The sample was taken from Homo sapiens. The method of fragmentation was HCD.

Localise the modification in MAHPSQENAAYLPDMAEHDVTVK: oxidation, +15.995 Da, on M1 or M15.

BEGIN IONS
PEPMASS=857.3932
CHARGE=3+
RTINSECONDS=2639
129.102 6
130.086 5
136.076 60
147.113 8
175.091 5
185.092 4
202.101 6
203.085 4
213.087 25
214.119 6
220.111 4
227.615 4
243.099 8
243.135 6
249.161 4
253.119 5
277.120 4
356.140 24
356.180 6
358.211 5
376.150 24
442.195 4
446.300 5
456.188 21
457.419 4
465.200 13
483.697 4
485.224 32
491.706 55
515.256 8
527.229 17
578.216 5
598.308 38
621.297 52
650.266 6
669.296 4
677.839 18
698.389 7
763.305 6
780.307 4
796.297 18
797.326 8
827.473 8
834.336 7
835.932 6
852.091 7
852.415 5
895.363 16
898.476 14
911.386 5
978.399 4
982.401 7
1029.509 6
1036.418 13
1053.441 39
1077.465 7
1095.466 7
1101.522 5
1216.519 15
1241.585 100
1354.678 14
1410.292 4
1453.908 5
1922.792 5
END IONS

The evidence from b9 2+ at 491.706, y11 2+ at 621.297 and y11 at 1241.585 fits M1 and not M15. Answer: M1 (M(ox)AHPSQENAAYLPDMAEHDVTVK).

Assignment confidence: 98%
Peak annotations: 129.102: y1-H2O; 130.086: y1-NH3; 136.076: Imm-Y; 147.113: y1; 175.091: int. MA-CO; 185.092: int. PS; 203.085: int. MA; 213.087: int. PD; 356.140: b3; 442.195: int. PSQE; 446.300: y4; 456.188: b8 2+; 491.706: b9 2+; 515.256: y9 2+; 527.229: b10 2+; 621.297: y11 2+; 650.266: b6-H2O; 677.839: y12 2+; 698.389: y6; 780.307: b7-NH3; 797.326: b7; 898.476: y8; 982.401: b9; 1029.509: y9; 1036.418: b10-NH3; 1053.441: b10; 1216.519: b11; 1241.585: y11; 1354.678: y12